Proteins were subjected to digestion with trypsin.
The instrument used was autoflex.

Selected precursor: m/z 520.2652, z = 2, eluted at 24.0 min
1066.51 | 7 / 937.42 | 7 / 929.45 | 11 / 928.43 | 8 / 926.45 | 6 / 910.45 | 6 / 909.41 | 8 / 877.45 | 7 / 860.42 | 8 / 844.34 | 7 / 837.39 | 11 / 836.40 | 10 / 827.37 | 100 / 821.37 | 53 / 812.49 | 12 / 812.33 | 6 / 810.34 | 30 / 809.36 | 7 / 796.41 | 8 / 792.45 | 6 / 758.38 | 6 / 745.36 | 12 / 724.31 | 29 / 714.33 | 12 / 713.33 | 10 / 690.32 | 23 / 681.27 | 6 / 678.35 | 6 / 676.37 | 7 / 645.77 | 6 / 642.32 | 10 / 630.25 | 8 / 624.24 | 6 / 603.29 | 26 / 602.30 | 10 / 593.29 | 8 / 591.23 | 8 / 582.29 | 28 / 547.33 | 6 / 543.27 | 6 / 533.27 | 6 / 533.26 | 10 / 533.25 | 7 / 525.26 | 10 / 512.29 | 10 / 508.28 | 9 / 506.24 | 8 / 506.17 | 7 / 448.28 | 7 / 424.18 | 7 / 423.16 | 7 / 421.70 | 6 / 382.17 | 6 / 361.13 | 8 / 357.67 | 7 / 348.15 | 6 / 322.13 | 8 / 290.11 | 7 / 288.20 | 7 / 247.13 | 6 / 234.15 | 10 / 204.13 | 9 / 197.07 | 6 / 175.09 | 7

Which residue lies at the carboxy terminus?
K, lysine.

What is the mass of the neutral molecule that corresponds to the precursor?
1038.516 Da = 2 × (m/z − 1.00728).

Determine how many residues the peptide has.
10 residues.

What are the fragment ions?
204.13 is y2, 525.26 is y5, 582.29 is y6, 713.33 is y7, 827.37 is y8, 926.45 is y9, 836.40 is b8, 809.36 is y8-H2O, 810.34 is y8-NH3, 909.41 is y9-NH3

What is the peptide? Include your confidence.
LVNMGGYTGK
P(correct): 99%

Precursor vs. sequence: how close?
Using the theoretical m/z of 520.2657, one obtains an error of -0.9 ppm.

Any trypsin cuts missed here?
Missed cleavages: none.